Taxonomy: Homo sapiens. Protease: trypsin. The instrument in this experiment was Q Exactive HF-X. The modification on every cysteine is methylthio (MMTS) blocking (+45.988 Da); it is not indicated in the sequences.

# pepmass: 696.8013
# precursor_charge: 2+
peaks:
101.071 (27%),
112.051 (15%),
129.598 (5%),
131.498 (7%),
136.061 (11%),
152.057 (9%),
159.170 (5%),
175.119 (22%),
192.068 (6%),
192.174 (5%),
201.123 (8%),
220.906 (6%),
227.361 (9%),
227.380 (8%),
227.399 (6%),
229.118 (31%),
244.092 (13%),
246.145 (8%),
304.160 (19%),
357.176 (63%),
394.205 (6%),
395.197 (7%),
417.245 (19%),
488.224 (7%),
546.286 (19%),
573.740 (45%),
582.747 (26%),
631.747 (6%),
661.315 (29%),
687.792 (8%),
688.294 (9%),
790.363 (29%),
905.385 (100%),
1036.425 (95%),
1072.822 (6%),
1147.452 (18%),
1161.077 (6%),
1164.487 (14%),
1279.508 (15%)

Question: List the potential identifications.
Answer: LDQMDEDELER (0.99)

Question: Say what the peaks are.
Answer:
y(1) 175.12
y(2) 304.16
y(3) 417.25
y(4) 546.29
y(5) 661.32
y(6) 790.36
y(7) 905.39
y(8) 1036.43
y(9) 1164.49
y(9)++ 582.75
y(10) 1279.51
b(2) 229.12
b(3) 357.18
b(4) 488.22
y(9)-NH3 1147.45
y(9)-H2O++ 573.74
y(10)-NH3++ 631.75
a(2) 201.12
prec-H2O++ 687.79
prec-NH3++ 688.29
int. DQ 244.09
Q immonium 101.07